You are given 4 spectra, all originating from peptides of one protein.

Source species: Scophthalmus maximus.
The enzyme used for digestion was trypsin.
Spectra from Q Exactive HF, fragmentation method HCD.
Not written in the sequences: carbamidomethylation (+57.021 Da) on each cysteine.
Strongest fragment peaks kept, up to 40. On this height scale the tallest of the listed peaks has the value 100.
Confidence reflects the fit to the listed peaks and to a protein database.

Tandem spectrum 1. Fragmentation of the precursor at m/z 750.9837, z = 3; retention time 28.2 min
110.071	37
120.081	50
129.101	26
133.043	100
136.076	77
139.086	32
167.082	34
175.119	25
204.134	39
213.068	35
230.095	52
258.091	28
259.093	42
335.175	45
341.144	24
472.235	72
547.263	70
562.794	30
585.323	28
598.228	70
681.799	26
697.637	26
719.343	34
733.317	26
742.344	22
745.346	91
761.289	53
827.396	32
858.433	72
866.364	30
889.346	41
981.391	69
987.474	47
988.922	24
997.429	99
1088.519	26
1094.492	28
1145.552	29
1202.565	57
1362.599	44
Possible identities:
1. CPPNEYQCGGTELCIHMGK [98%]
Fragment ions:
ion	m/z
a1	133.04
y17(2+)	997.43
y6	745.35
Imm-Y	136.08
y7	858.43
y4	472.24
b5	598.23
y11	1202.57
b6	761.29
a2	230.10
y8	987.47
y3	335.18
y12	1362.60
b7	889.35
y2	204.13
Imm-H	110.07
y10	1145.55
b2	258.09
y5	585.32
y12(2+)	681.80
y1-H2O	129.10
y18(3+)	697.64
y9	1088.52
y17-NH3(2+)	988.92
internal-PNE	341.14

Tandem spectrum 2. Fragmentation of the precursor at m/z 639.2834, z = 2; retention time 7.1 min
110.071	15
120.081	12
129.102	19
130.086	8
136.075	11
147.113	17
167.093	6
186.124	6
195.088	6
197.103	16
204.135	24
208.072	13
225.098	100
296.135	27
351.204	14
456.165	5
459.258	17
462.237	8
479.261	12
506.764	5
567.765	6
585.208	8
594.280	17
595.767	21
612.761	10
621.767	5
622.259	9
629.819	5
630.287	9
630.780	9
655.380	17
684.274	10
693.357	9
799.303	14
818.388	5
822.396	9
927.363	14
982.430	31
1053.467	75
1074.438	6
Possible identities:
1. SHACEVDQFGK [99%]
Fragment ions:
ion	m/z
b2	225.10
y9	1053.47
y8	982.43
b3	296.14
y2	204.14
y10(2+)	595.77
y1-H2O	129.10
y1	147.11
a2	197.10
Imm-H	110.07
b7	799.30
y3	351.20
b8	927.36
y4	479.26
Imm-F	120.08
b6	684.27
y7	822.40
y6	693.36
y1-NH3	130.09
b5	585.21
y4-NH3	462.24
b9	1074.44
y2-H2O	186.12
b4	456.17

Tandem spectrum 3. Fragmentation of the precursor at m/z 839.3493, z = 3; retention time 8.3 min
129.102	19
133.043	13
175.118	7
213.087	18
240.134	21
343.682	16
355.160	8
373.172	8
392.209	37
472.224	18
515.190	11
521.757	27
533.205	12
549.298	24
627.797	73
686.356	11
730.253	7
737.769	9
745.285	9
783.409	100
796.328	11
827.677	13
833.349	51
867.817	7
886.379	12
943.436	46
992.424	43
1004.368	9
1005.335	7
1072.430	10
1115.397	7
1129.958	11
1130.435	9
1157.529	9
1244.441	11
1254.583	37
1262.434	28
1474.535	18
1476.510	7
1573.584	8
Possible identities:
1. EKDCPDGSDEEPDVCPHSTVSR [99%]
Fragment ions:
ion	m/z
y7	783.41
y11(2+)	627.80
parent-H2O(3+)	833.35
y8	943.44
y18(2+)	992.42
y11	1254.58
y7(2+)	392.21
b11	1262.43
y9(2+)	521.76
y5	549.30
b2-H2O	240.13
b13	1474.54
internal-PD	213.09
y8(2+)	472.22
y6(2+)	343.68
Imm-C(cam)	133.04
y16(2+)	886.38
b4	533.21
b11-H2O	1244.44
b4-H2O	515.19
y6	686.36
y20(2+)	1129.96
y21(3+)	796.33
y19(2+)	1072.43
b9	1004.37
y10	1157.53
b13(2+)	737.77
b6	745.29
b14	1573.58
b3	373.17
b3-H2O	355.16
y1	175.12
b10-H2O	1115.40

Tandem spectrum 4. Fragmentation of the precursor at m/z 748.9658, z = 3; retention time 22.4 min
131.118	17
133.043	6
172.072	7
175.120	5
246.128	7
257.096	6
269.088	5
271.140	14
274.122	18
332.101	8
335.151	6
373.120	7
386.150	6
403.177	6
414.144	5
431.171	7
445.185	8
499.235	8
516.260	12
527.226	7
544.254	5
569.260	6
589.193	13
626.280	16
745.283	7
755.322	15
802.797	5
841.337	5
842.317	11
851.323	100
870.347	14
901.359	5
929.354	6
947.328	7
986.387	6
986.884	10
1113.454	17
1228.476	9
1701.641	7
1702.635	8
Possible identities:
1. LCNGVPDCTDGWDEGPHCR [99%]
Fragment ions:
ion	m/z
y14(2+)	851.32
b2	274.12
y9	1113.45
y5	626.28
y6	755.32
y7	870.35
internal-NGV	271.14
internal-PDCTD	589.19
a5	516.26
y14-H2O(2+)	842.32
y17(2+) isotope	986.88
y10	1228.48
y14 isotope	1702.64
internal-CNG	332.10
b4	445.19
internal-NG	172.07
a2	246.13
internal-CNGV	431.17
y14	1701.64
y12(2+)	745.28
internal-PDC	373.12
b5-NH3	527.23
y4	569.26
y17(2+)	986.39
y2	335.15
Imm-C(cam)	133.04
b5	544.25
y1	175.12
y13(2+)	802.80

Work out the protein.
EGF-like domain-containing protein (SMAX5B_014046, A0A2U9BGW7).